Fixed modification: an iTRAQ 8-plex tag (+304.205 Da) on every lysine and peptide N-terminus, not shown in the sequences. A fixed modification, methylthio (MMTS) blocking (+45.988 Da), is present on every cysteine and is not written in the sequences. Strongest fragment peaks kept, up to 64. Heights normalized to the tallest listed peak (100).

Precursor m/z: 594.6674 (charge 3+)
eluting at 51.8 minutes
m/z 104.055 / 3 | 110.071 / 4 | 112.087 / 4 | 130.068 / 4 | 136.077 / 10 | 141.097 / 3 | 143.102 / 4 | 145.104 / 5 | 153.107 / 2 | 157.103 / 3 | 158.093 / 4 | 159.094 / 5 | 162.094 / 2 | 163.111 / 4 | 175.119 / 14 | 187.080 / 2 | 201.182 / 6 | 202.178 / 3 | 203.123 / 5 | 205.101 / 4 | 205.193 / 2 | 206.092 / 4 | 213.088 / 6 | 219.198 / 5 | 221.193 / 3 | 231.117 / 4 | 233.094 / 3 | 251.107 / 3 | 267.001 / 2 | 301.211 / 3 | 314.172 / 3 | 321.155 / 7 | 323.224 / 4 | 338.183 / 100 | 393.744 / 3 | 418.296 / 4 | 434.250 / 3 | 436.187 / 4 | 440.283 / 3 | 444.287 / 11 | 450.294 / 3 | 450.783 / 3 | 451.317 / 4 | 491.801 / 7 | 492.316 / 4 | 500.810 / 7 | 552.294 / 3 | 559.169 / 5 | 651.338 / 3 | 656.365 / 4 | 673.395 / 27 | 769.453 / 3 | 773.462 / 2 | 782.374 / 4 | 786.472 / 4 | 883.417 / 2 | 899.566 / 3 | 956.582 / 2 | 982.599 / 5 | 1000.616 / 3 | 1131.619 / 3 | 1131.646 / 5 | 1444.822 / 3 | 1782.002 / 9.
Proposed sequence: RPDLLTMVVDYR
Probability correct: 99%
Other possibilities: none in contention
Molecular formula: C72[13C]7H132N21[15N]O22S; Theoretical neutral mass: 1780.9812 Da; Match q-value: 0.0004; Source protein: Astrocytic phosphoprotein PEA-15 (PEA15, Q15121); Neutral mass: 1780.980 Da
Fragment ions: immonium M 104.055; immonium R-NH3 112.087; immonium Y 136.077; y1-NH3 158.093; y1 175.119; MV-CO internal 203.123; TM-CO internal 205.101; PD internal 213.088; MV internal 231.117; TM internal 233.094; VVD internal 314.172; y2-NH3 321.155; y2 338.183; b4^2 393.744; y3-NH3 436.187; b6-H2O^2 491.801; b6^2 500.810; y5 651.338; b3-NH3 656.365; b3 673.395; b4-NH3 769.453; y6 782.374; b4 786.472; y7 883.417; b5 899.566; b6-H2O 982.599; b6 1000.616; b7 1131.646; b10 1444.822; parent 1782.002

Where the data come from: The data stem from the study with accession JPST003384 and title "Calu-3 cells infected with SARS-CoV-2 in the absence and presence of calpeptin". organism=Homo sapiens. The sample: strain: Calu-3; material: cells. Digest: trypsin. Tandem mass spectra were obtained on TripleTOF 5600.